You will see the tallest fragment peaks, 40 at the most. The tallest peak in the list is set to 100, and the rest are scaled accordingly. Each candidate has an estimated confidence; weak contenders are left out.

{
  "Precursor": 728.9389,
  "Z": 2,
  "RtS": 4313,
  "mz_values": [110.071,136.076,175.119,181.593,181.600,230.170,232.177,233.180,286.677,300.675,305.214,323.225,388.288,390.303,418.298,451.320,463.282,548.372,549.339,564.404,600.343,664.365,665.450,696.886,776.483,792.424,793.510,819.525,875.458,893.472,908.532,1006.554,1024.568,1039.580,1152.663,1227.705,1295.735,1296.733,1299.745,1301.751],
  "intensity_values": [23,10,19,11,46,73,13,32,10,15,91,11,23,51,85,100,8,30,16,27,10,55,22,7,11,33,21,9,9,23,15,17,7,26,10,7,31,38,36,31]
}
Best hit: (tmtpro)-IMDQTLK(tmtpro) - 99%
PTMs: a TMTpro tag on the N-terminus and a TMTpro tag on K7
Formula: C52[13C]14H115N11[15N]4O18S
Intensity explained: 54%
Bond coverage: 6 of 6
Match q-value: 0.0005
Measured neutral mass: 1455.863 Da
Ion assignments: 451.320 [y1], 305.214 [intact tag], 418.298 [b1], 664.365 [b3], 390.303 [a1], 792.424 [b4], 564.404 [y2], 1039.580 [y6], 893.472 [b5], 665.450 [y3], 793.510 [y4], 1006.554 [b6], 549.339 [b2], 908.532 [y5], 776.483 [y4-NH3], 875.458 [b5-H2O]

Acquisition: This sample is of Mus musculus origin. Mouse liver proteins digested with trypsin, peptides labelled with TMTpro 16-plex, pooled 1:1 across channels, C18 SPE; Orbitrap Eclipse LC-MS with hrMS2, SPS-MS3 or RTS-MS3 acquisition, with or without FAIMS. Experimental condition: material: liver; mixed channels: liver from 8 mouse strains (129S1/SvImJ, A/J, C57BL/6J, CAST/EiJ, NOD/ShiLtJ, NZO/HlLtJ, PWK/PhJ, WSB/EiJ). Digested with trypsin. Acquisition details: instrument Orbitrap Eclipse, fragmentation HCD.